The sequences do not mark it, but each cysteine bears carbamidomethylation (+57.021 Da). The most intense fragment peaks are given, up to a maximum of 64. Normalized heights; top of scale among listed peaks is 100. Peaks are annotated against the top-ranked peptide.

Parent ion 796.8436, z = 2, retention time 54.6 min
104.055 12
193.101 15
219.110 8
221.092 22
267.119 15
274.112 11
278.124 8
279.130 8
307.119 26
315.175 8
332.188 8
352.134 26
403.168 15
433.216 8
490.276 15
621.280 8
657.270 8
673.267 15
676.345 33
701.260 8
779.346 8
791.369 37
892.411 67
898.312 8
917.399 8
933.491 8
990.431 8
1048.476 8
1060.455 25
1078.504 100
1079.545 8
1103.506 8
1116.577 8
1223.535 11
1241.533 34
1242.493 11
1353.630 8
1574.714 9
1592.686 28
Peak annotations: 332.19 y3 +NAK; 676.35 y6 +WGT; 791.37 y7 +D; 892.41 y8 +T; 1078.50 y9 +W; 621.28 y10++ +Y; 221.09 b2 +GY; 352.13 b3 +M; 1223.54 y10-H2O; 193.10 a2; 1592.69 prec; 104.06 M immonium
Proposed peptide: GYMYWTDWGTNAK 0.99
PTMs: none
Elemental formula: C74H97N17O21S
Precursor mass error: -2.5 ppm
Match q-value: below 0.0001
Organism: Mus musculus

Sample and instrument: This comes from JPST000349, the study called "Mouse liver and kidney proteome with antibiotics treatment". The sample under study is from Mus musculus. The peptides come from proteins digested with trypsin. Measured on TripleTOF 5600.